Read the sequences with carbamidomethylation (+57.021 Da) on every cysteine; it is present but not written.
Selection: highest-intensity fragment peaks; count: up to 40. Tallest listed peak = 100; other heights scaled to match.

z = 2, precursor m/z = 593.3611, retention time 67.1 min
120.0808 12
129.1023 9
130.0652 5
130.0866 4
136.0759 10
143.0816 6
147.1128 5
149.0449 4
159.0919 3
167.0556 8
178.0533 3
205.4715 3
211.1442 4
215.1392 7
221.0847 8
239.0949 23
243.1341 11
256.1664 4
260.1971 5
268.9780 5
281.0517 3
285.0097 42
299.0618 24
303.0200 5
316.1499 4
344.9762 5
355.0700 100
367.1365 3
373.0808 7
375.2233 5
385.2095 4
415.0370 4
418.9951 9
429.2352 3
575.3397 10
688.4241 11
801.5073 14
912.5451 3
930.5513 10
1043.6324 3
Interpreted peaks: 147.1128 (y1 +K), 260.1971 (y2 +L), 375.2233 (y3 +D), 575.3397 (y5 +SL), 688.4241 (y6 +L), 801.5073 (y7 +L), 930.5513 (y8 +E), 1043.6324 (y9 +L), 143.0816 (b2 +AA), 256.1664 (b3 +L), 385.2095 (b4 +E), 129.1023 (y1-H2O), 130.0866 (y1-NH3), 912.5451 (y8-H2O), 316.1499 (internal SLD), 429.2352 (internal LSLD)
Match: AALELLSLDLK
Confidence: 99%
Lower-ranked matches: none found
Calculated mass: 1184.7016 Da | Precursor mass error: +5.1 ppm | Bond coverage: 8 of 10 | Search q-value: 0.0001 | Species: Homo sapiens

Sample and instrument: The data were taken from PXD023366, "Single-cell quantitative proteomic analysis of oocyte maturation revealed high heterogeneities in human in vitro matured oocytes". Biological source: Homo sapiens. Single oocytes lysed in RapiGest, reduced with DTT, alkylated with iodoacetamide, digested with trypsin, desalted on StageTips; label-free LC-MS/MS on a Q Exactive HF. Experimental condition: material: oocyte (single cell); time: germinal vesicle stage; treatment: none (immature). The sample was digested using trypsin. Instrument: Q Exactive HF (fragmentation by HCD).